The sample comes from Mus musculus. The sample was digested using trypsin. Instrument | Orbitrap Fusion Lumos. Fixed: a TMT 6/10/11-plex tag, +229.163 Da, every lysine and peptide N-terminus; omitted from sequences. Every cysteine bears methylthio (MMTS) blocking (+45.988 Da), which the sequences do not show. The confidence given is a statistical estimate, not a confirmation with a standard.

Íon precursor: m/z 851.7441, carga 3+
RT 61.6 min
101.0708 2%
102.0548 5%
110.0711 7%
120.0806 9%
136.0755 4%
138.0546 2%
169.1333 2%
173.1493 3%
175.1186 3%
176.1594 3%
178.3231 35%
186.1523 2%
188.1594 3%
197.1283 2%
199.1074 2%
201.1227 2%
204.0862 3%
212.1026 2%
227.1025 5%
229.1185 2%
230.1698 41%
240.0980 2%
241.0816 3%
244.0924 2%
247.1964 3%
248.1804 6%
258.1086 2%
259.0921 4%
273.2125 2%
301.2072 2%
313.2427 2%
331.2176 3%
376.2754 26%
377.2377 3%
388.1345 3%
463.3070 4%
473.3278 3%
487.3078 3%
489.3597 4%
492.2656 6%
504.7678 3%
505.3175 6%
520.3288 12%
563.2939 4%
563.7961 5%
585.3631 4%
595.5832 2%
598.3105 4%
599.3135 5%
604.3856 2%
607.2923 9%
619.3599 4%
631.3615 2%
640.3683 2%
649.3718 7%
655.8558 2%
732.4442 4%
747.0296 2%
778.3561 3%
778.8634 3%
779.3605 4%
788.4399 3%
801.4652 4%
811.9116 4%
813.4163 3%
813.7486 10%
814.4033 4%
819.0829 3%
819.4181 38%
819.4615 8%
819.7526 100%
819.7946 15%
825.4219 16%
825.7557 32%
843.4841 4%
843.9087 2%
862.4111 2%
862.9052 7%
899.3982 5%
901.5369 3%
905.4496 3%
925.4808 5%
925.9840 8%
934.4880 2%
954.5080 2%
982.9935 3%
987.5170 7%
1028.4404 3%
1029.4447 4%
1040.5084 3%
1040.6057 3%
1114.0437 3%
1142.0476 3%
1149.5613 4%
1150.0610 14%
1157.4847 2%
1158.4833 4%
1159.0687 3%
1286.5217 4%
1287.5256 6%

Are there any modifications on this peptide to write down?
Yes. Present: phosphorylation on S12.

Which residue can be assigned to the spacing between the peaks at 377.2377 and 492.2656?
The two peaks differ by 115.0279; this matches aspartate (D), residue mass 115.0269.

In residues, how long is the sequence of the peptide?
Length: 16 residues.

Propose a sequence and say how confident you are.
FDDYEEEEIRVS(ph)INEK
Match probability: 99%

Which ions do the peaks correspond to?
376.2754 y(1); 505.3175 y(2); 619.3599 y(3); 732.4442 y(4); 377.2377 b(1); 492.2656 b(2); 607.2923 b(3); 899.3982 b(5); 1028.4404 b(6); 1157.4847 b(7); 1286.5217 b(8); 778.3561 b(10)^2; 487.3078 y(2)-H2O; 801.4652 y(5)-H3PO4; 585.3631 y(8)-H3PO4^2; 862.4111 b(12)-H3PO4^2; 819.0829 p-H3PO4^3; 388.1345 internal EEE; 102.0548 immonium E; 120.0806 immonium F; 136.0755 immonium Y; 230.1698 whole tag; 778.8634 b(10)^2 iso1; 779.3605 b(10)^2 iso2; 1029.4447 b(6) iso1